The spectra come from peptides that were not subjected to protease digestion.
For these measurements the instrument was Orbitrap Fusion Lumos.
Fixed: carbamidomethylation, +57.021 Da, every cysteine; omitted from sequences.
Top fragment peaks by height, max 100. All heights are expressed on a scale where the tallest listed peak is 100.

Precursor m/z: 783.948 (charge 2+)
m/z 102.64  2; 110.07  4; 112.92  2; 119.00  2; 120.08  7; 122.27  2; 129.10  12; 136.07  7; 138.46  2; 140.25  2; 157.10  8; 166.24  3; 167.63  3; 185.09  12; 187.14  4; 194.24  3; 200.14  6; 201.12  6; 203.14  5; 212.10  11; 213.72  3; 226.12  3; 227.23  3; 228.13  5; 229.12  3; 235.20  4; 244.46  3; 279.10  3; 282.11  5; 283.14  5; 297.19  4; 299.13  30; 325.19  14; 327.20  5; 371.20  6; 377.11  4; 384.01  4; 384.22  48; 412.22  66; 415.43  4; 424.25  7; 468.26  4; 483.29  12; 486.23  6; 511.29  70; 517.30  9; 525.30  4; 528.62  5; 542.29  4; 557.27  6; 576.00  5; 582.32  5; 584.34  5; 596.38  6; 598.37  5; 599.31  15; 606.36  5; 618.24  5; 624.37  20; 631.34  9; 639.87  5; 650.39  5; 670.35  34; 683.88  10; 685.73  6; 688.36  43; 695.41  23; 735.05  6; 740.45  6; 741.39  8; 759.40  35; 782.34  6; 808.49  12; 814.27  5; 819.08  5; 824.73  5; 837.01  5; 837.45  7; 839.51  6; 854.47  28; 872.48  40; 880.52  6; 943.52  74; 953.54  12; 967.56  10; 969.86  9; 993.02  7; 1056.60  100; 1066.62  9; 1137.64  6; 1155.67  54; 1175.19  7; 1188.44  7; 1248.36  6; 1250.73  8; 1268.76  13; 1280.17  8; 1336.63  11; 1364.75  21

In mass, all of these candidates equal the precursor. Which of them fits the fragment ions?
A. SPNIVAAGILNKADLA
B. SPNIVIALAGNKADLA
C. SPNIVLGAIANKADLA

B (SPNIVIALAGNKADLA). The matched b and y ions number 12 for A, 18 for B and 13 for C.

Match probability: 99%
Fragment ions:
  1056.60 y11
  943.52 y10
  511.29 b5
  412.22 b4
  1155.67 y12
  384.22 a4
  688.36 y7
  872.48 y9
  759.40 y8
  670.35 y7-18
  299.13 b3
  854.47 y9-18
  695.41 b7
  1364.75 b14
  624.37 b6
  325.19 int(PNI)
  1268.76 y13
  483.29 a5
  808.49 b8
  185.09 b2
  212.10 int(PN)
  517.30 y5
  631.34 y6
  741.39 y8-18
  157.10 a2
  424.25 int(PNIV)
  200.14 int(KA)
  596.38 a6
  371.20 int(AGNK)
  201.12 int(DL-28)
  327.20 int(NIV)
  203.14 y2
  282.11 b3-17
  606.36 b6-18
  228.13 int(NI)
  229.12 int(DL)